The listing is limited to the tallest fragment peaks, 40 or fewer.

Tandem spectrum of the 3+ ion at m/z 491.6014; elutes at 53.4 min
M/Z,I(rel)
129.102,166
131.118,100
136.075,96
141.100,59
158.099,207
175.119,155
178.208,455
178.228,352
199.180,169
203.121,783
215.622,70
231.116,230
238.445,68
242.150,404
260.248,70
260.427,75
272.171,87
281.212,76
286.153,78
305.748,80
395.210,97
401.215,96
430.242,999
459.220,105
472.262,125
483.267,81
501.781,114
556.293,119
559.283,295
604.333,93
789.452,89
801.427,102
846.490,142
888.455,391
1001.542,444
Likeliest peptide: MVLQLSK(gg)EPSAR
Confidence in the match: 99%
Modified residues: a diglycine remnant of ubiquitin on K7
Chemical formula: C62H109N19O20S
Monoisotopic mass: 1471.7817 Da
Precursor mass error: +0.5 ppm
Backbone bonds with an ion: 7 of 11
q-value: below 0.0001
From protein: CCR4-NOT transcription complex subunit 9 (CNOT9, Q92600)
Species: Homo sapiens
Order not shown by the fragments: M1-V2, L3-Q4, P9-A11
Fragment ions:
- 175.119: y1
- 203.121: a2
- 215.622: y4++
- 231.116: b2
- 242.150: int LQ
- 401.215: y6++
- 430.242: y4
- 459.220: int SK(gg)E
- 472.262: b4
- 556.293: y9-H2O++
- 559.283: y5
- 801.427: y6
- 888.455: y7
- 1001.542: y8

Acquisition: The sample is from Homo sapiens. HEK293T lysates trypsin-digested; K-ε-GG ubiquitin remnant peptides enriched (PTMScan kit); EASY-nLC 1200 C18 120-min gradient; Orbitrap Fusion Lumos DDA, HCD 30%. The enzyme used for digestion was trypsin. The measurements used Orbitrap Fusion Lumos as the mass spectrometer and HCD for fragmentation.